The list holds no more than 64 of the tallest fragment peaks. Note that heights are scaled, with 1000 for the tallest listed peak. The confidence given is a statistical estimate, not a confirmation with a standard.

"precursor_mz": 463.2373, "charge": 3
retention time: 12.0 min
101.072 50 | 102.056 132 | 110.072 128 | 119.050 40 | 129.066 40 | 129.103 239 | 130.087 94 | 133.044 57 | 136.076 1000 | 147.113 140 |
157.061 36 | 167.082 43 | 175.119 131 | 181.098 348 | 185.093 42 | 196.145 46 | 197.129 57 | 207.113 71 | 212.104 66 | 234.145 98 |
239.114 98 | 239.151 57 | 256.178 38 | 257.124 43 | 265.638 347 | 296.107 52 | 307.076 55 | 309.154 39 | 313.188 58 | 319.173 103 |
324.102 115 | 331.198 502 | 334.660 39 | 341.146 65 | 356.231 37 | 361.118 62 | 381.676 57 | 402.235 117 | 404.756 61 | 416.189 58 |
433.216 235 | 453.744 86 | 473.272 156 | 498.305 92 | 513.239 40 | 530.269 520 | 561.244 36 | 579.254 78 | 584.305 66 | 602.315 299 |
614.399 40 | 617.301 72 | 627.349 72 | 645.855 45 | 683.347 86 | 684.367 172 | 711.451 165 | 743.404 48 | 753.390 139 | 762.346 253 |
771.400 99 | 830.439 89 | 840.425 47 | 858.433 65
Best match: VRLEEGSSPNSGR
Assignment confidence: 0.99
Other possibilities: none found
Modified residues: none | Molecular formula: C55H94N20O22 | Mass error: +3.5 ppm | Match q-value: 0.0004 | Observed mass: 1386.690 Da | Cleavage: one end was not made by the enzyme | Residues whose order the peaks leave open: V1-R2, L3-E4, S11-G12
Peak identities: 102.056 (E immonium) | 175.119 (y1+) | 239.151 (b2-NH3+) | 256.178 (b2+) | 257.124 (y5-NH3++) | 265.638 (y5++) | 309.154 (y6++) | 319.173 (y3+) | 416.189 (y4-NH3+) | 433.216 (y4+) | 498.305 (b4+) | 513.239 (y5-NH3+) | 530.269 (y5+) | 617.301 (y6+) | 627.349 (b5+) | 684.367 (b6+) | 743.404 (a7+) | 753.390 (b7-H2O+) | 771.400 (b7+) | 830.439 (a8+) | 840.425 (b8-H2O+) | 858.433 (b8+)

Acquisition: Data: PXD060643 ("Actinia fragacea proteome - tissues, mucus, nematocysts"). The sample under study is from Actinia fragacea. Sample conditions: extract: SDT buffer protein extract, trypsin digest. Digestion enzyme: trypsin. The instrument was Q Exactive HF, and the fragmentation method was HCD.